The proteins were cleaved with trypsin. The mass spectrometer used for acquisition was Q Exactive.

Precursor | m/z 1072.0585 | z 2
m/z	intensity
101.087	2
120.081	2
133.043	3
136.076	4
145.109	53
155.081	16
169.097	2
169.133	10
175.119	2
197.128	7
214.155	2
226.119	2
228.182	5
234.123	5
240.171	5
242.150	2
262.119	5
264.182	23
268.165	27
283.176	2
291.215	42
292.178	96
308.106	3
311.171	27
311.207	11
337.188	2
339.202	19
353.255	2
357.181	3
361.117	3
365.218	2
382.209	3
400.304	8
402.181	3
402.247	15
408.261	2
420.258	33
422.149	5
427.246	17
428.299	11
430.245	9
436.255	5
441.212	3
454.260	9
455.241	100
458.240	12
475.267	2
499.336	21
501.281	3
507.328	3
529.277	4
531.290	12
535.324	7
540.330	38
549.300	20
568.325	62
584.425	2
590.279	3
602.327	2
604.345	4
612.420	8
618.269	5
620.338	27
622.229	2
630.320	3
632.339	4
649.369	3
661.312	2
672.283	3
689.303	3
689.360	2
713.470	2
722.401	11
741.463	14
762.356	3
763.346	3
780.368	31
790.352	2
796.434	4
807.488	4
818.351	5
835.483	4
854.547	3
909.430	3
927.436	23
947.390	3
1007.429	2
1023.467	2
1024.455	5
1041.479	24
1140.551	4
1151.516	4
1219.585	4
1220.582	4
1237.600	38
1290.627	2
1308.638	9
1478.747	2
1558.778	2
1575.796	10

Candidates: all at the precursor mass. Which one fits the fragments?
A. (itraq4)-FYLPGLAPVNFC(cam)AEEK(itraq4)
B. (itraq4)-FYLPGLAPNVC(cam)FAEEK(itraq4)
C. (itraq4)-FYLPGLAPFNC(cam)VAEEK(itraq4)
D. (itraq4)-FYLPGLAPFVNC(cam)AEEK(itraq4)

Option: A; peptide: (itraq4)-FYLPGLAPVNFC(cam)AEEK(itraq4).

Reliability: confident, 99%
Fragment matches:
m/z 455.241: b2
m/z 292.178: b1
m/z 568.325: b3
m/z 145.109: tag ion
m/z 291.215: y1
m/z 540.330: a3
m/z 1237.600: y9
m/z 420.258: y2
m/z 780.368: y5
m/z 620.338: y4
m/z 268.165: int LPG
m/z 311.171: int PVN
m/z 1041.479: y7
m/z 264.182: a1
m/z 927.436: y6
m/z 549.300: y3
m/z 339.202: int PGLA
m/z 427.246: a2
m/z 155.081: int PG
m/z 402.247: y2-H2O
m/z 531.290: y3-H2O
m/z 458.240: int PVNF
m/z 722.401: b5
m/z 1575.796: y13
m/z 169.133: int PV-CO
m/z 1308.638: y10
m/z 197.128: int PV
m/z 535.324: int PGLAPV
m/z 422.149: int NFC(cam)
m/z 1024.455: y7-NH3
m/z 436.255: int PGLAP
m/z 262.119: int NF
m/z 618.269: int PVNFC(cam)
m/z 234.123: int NF-CO
m/z 1220.582: y9-NH3
m/z 136.076: imm. Y
m/z 1219.585: y9-H2O
m/z 807.488: a6
m/z 1140.551: y8
m/z 835.483: b6
m/z 361.117: int C(cam)AE
m/z 763.346: y5-NH3
m/z 382.209: int APVN
m/z 909.430: y6-H2O
m/z 689.303: int PVNFC(cam)A
m/z 308.106: int FC(cam)
m/z 762.356: y5-H2O
m/z 133.043: imm. C(cam)
m/z 1478.747: y12
m/z 120.081: imm. F
m/z 602.327: y4-H2O
m/z 169.097: int AP
m/z 242.150: int GLA
m/z 1023.467: y7-H2O
m/z 1558.778: y13-NH3
m/z 1290.627: y10-H2O